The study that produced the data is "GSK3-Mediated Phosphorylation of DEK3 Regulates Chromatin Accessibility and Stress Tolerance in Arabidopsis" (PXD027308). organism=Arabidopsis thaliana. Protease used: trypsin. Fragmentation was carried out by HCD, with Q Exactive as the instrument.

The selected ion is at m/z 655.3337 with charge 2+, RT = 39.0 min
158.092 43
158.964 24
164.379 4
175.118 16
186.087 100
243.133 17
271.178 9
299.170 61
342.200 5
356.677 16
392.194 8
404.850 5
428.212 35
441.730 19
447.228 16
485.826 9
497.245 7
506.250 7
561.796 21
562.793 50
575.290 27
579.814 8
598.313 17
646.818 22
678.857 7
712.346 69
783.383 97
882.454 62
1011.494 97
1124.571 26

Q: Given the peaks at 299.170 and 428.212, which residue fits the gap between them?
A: Difference 129.042, in line with glutamate (E) (residue mass 129.043).

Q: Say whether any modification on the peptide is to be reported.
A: Negative.

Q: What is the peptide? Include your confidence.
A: NAIEVAHQSANR, near certain

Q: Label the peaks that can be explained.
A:
y1: 175.12
y4: 447.23
y5: 575.29
y6: 712.35
y6(2+): 356.68
y7: 783.38
y7(2+): 392.19
y8: 882.45
y8(2+): 441.73
y9: 1011.49
y9(2+): 506.25
y10: 1124.57
y10(2+): 562.79
b2: 186.09
b3: 299.17
b4: 428.21
b6: 598.31
y9-H2O(2+): 497.25
a2: 158.09
a3: 271.18
prec-NH3(2+): 646.82
int(IE): 243.13
int(IEV): 342.20